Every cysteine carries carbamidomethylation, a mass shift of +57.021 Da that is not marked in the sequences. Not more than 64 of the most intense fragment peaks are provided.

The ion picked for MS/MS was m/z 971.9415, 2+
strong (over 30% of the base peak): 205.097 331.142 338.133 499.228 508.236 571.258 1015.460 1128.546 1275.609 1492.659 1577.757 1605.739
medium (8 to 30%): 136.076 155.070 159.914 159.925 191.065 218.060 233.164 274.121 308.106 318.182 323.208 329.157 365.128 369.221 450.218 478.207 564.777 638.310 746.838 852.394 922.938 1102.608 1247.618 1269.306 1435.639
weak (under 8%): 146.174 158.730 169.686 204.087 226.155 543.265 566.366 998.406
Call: RGDQNPPSYLFCGLFGD
Certainty: confident
Alternatives: nothing close
Modified residues: only the fixed ones | Chemical formula: C86H123N23O27S | Precursor error: +0.3 ppm | Matched intensity: 83% | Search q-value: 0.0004 | Protein match: Repulsive guidance molecule B (RGMB, Q6NW40) | Organism: Homo sapiens | Termini: one end was not made by the enzyme | Residues whose order the peaks leave open: R1-D3, Q4-N5, P6-S8, G16-D17
Assigned peaks: {"191.065": "y2", "338.133": "y3", "508.236": "y5", "329.157": "b3", "571.258": "b5", "852.394": "b8", "1015.460": "b9", "1128.546": "b10", "564.777": "b10 2+", "1275.609": "b11", "638.310": "b11 2+", "1435.639": "b12", "1492.659": "b13", "746.838": "b13 2+", "1605.739": "b14", "499.228": "b9-H2O 2+", "543.265": "a5", "1247.618": "a11", "1577.757": "a14", "205.097": "internal FG", "218.060": "internal CG", "308.106": "internal FC", "318.182": "internal GLF", "331.142": "internal CGL", "365.128": "internal FCG", "478.207": "internal LFCG", "136.076": "imm. Y"}

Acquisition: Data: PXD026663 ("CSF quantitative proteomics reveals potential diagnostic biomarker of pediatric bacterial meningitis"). The sample comes from Homo sapiens. Label-free proteomics of cerebrospinal fluid from children with bacterial meningitis, viral meningitis and non-infected hospital controls. The aim is to find proteins that distinguish bacterial meningitis from the other groups as diagnostic biomarkers. Sample details: material: cerebrospinal fluid. Protease for the digest: trypsin. Analysis was carried out on Q Exactive. Peaks come from MaxQuant's processed lists, in which most multiply charged fragments are given as 1+.